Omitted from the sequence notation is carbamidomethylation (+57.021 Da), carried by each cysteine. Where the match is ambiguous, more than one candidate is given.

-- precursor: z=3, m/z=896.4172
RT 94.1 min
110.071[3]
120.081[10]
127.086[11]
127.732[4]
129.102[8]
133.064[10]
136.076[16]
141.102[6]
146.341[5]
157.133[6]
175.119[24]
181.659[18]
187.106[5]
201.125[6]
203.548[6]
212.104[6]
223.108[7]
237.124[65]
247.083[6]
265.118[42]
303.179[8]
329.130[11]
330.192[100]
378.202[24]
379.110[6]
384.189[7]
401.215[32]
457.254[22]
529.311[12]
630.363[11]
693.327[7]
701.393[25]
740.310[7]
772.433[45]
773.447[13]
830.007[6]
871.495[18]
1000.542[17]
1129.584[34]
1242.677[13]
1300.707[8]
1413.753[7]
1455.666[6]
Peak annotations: y1 = 175.119; y3 = 401.215; y4 = 529.311; y5 = 630.363; y6 = 701.393; y7 = 772.433; y8 = 871.495; y9 = 1000.542; y10 = 1129.584; y11 = 1242.677; b2 = 265.118; b3 = 378.202; b6 = 740.310; y3-NH3 = 384.189; a2 = 237.124; int. SV = 187.106; int. MCS = 379.110; imm Y = 136.076
Match: TYLAMCSVEGGM(+15.99)EIEEVAATKPER 0.75; else TYLAM(+15.99)CSVEGGMEIEEVAATKPER 0.20
Positional isomers that this scan does not fully resolve.

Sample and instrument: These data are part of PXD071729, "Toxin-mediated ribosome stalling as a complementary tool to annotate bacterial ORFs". Taxonomy: Mycobacterium tuberculosis H37Rv. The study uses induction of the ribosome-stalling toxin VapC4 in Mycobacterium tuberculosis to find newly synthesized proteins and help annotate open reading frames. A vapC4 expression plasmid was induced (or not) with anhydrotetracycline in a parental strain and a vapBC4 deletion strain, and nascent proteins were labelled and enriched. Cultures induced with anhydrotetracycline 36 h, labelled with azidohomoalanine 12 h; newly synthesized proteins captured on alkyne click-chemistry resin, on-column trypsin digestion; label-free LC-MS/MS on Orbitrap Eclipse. Digestion enzyme: trypsin. Instrument for these spectra: Orbitrap Eclipse.